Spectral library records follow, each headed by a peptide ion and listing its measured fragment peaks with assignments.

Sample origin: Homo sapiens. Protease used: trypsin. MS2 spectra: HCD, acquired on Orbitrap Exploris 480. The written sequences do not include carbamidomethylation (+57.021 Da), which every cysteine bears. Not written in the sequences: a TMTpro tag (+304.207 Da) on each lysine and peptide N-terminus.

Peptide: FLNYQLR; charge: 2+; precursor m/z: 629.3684
-----
mz 110.068 intensity 299
mz 110.071 intensity 8077
mz 112.051 intensity 424
mz 112.087 intensity 644 = immonium R-17
mz 115.087 intensity 406
mz 116.071 intensity 686
mz 120.069 intensity 342
mz 120.081 intensity 2596 = immonium F
mz 122.514 intensity 399
mz 136.062 intensity 784
mz 136.076 intensity 3540 = immonium Y
mz 152.057 intensity 671
mz 152.070 intensity 372
mz 155.082 intensity 296
mz 158.092 intensity 1247 = y1-17
mz 159.092 intensity 1573
mz 167.081 intensity 300
mz 173.150 intensity 551
mz 175.119 intensity 4749 = y1
mz 181.097 intensity 302
mz 195.076 intensity 343
mz 197.129 intensity 721
mz 213.087 intensity 420
mz 222.157 intensity 422
mz 227.103 intensity 324
mz 228.135 intensity 632
mz 228.155 intensity 515
mz 229.118 intensity 349
mz 230.066 intensity 402
mz 230.170 intensity 4135
mz 236.154 intensity 369
mz 248.194 intensity 497
mz 250.118 intensity 378
mz 250.151 intensity 694
mz 271.176 intensity 580 = y2-17
mz 278.113 intensity 353
mz 288.203 intensity 435 = y2
mz 292.129 intensity 403
mz 305.214 intensity 3661 = intact tag
mz 307.664 intensity 1494
mz 323.225 intensity 2357
mz 348.256 intensity 421
mz 362.236 intensity 443
mz 376.251 intensity 402
mz 376.288 intensity 336
mz 382.208 intensity 297
mz 382.255 intensity 396
mz 388.287 intensity 1006
mz 390.304 intensity 675
mz 391.197 intensity 486 = int LNY
mz 392.246 intensity 730
mz 404.283 intensity 1051
mz 414.277 intensity 798
mz 415.281 intensity 872
mz 416.262 intensity 367 = y3
mz 418.298 intensity 1389
mz 420.241 intensity 306
mz 421.227 intensity 441
mz 424.287 intensity 504 = a1
mz 427.190 intensity 510
mz 433.272 intensity 382
mz 434.257 intensity 575
mz 442.273 intensity 1193
mz 443.277 intensity 1343
mz 449.304 intensity 445
mz 451.320 intensity 3960
mz 452.283 intensity 1236 = b1
mz 475.320 intensity 293
mz 499.295 intensity 418
mz 505.331 intensity 847
mz 517.366 intensity 383
mz 520.343 intensity 597
mz 546.358 intensity 647
mz 547.341 intensity 418
mz 548.372 intensity 488
mz 549.339 intensity 300
mz 564.403 intensity 339
mz 565.366 intensity 909 = b2
mz 571.773 intensity 494
mz 579.324 intensity 332 = y4
mz 601.361 intensity 468
mz 604.403 intensity 722
mz 614.321 intensity 788
mz 618.378 intensity 457
mz 635.350 intensity 297
mz 675.401 intensity 314
mz 676.342 intensity 478 = y5-17
mz 679.410 intensity 2023 = b3
mz 693.367 intensity 369 = y5
mz 806.450 intensity 513 = y6
mz 814.479 intensity 440 = a4
mz 842.475 intensity 571 = b4
mz 1028.573 intensity 645
mz 1082.654 intensity 505
mz 1084.589 intensity 466
mz 1085.587 intensity 1936
mz 1100.608 intensity 926
mz 1101.609 intensity 2357
mz 1102.613 intensity 9999
mz 1131.609 intensity 453
-----
Confidence: near certain